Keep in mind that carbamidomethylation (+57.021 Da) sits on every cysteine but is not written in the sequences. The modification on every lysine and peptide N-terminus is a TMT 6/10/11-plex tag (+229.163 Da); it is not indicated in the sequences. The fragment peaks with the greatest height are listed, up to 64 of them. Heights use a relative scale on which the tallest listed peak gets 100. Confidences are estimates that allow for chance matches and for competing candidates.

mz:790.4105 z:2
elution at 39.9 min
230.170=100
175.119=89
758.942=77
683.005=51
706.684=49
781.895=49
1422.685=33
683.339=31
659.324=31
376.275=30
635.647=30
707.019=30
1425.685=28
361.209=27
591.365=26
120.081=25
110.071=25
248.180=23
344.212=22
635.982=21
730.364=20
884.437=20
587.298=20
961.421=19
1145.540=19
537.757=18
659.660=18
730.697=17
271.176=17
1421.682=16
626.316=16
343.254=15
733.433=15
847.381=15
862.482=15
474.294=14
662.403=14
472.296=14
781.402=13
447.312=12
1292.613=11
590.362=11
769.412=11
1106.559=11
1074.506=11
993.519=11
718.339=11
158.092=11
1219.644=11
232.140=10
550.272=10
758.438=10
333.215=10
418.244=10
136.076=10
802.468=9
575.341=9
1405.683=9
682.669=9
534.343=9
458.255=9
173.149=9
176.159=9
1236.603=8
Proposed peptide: NNEMENLAFIR (0.99)
Modified residues: only the fixed ones | Matched intensity: 37% | Protein: Cyclic nucleotide-binding protein (DQK91_15115, A0A6P1ZHI2) | Taxon: Oceanidesulfovibrio marinus | Order not shown by the fragments: none
Peaks accounted for: 120.08 imm. F | 158.09 y_1-NH3 | 175.12 y_1 | 230.17 cleaved tag | 271.18 y_2-NH3 | 344.21 b_1 | 418.24 y_3-NH3 | 458.26 b_2 | 587.30 b_3 | 718.34 b_4 | 733.43 y_6 | 781.40 parent-H2O^2+ | 781.90 parent-NH3^2+ | 847.38 b_5 | 862.48 y_7 | 961.42 b_6 | 993.52 y_8 | 1074.51 b_7 | 1145.54 b_8 | 1236.60 y_10 | 1292.61 b_9 | 1405.68 b_10

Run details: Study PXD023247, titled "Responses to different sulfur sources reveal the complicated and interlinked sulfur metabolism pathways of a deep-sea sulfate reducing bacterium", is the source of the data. Sampled organism(s): Oceanidesulfovibrio marinus. Recorded for this sample: run type: fraction series; strain: CS1; material: cells. Digestion: trypsin. The instrument was Q Exactive Plus, and the fragmentation method was HCD.